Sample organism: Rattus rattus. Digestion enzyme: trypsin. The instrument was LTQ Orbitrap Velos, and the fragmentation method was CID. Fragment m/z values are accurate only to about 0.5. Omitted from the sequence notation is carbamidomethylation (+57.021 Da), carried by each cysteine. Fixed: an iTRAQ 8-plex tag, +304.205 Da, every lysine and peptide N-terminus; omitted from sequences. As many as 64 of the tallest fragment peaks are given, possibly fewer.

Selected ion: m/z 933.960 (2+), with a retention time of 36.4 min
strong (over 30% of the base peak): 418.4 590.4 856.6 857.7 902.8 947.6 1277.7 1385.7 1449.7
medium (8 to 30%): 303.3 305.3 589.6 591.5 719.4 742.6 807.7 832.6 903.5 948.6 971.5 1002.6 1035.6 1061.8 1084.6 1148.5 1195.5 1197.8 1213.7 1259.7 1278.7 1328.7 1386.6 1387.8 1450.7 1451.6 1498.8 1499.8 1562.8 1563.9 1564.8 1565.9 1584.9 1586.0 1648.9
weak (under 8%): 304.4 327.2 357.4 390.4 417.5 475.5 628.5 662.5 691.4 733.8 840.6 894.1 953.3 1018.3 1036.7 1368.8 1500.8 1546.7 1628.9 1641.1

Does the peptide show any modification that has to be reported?
Yep: oxidation on M9.

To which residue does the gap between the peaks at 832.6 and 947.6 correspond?
For a gap of 115.0, the match is aspartate (D), with residue mass 115.0.

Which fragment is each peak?
y(2) +QR (303.3), y(8) (1035.6), y(9) +L (1148.5), y(10) +E (1277.7), y(12) +GD (1449.7), b(1) +I (418.4), b(2) +G (475.5), b(3) +D (590.4), b(4) +E (719.4), b(5) +L (832.6), b(6) +D (947.6), b(7) +N (1061.8), y(10)-H2O (1259.7), b(11)-H2O (1546.7), a(1) (390.4), a(4) (691.4), b(3) iso1 (591.5), b(6) iso1 (948.6), y(8) iso1 (1036.7), y(10) iso1 (1278.7), y(12) iso1 (1450.7)

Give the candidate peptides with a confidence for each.
  IGDELDNNM(+15.99)ELQR [confident]